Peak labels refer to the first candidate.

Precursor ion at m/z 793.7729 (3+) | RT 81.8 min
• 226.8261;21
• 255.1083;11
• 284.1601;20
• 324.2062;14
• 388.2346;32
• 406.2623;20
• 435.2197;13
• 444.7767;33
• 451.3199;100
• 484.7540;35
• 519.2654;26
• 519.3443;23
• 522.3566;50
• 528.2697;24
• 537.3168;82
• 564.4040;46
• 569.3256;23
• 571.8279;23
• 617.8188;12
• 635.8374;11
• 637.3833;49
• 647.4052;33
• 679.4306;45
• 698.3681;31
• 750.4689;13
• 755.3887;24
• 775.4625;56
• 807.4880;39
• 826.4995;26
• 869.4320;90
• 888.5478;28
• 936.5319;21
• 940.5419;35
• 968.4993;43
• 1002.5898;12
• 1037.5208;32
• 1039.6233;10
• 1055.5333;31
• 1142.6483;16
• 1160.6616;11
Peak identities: 451.3199 y(1) +K[+304.2071]; 564.4040 y(2) +L; 679.4306 y(3) +D; 826.4995 y(4) +F; 940.5419 y(5) +N; 406.2623 b(1) +[+304.2071]-T; 569.3256 b(2) +Y; 698.3681 b(3) +E; 755.3887 b(4) +G; 869.4320 b(5) +N; 968.4993 b(6) +V; 1055.5333 b(7) +S; 1037.5208 b(7)-H2O
Best match: [+304.2071]-TYEGNVSITAVNFDLK[+304.2071]
Posterior probability: 0.99
Modifications: a TMTpro tag on the N-terminus and a TMTpro tag on K16; Molecular formula: C95[13C]14H173N21[15N]4O33; From protein: Outer membrane protein beta-barrel domain-containing protein (Bd1946, Q6MLR1); Location: 134-149; Protein's organism: Bdellovibrio bacteriovorus; Stretches of unproven order: I8-V11
Looks chimeric with: [+304.2071]-TLQQLNASIAVEGLDAK[+304.2071] (3+), giving 519.3443 b(2); 522.3566 y(2); 637.3833 y(3); 647.4052 b(3); 750.4689 y(4); 775.4625 b(4); 807.4880 y(5); 888.5478 b(5); 936.5319 y(6); 1002.5898 b(6); 1160.6616 b(8)

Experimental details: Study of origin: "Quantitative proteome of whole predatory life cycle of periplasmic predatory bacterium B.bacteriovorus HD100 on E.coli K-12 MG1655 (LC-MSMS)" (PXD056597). Taxonomy: Bdellovibrio bacteriovorus HD100. Conditions of this sample: strain: HD100 and K-12 MG1655; material: cell pellet; genotype: wild type; medium: Ca/HEPES buffer. Enzymatic digestion was performed using trypsin. The spectra were recorded on Orbitrap Fusion Lumos.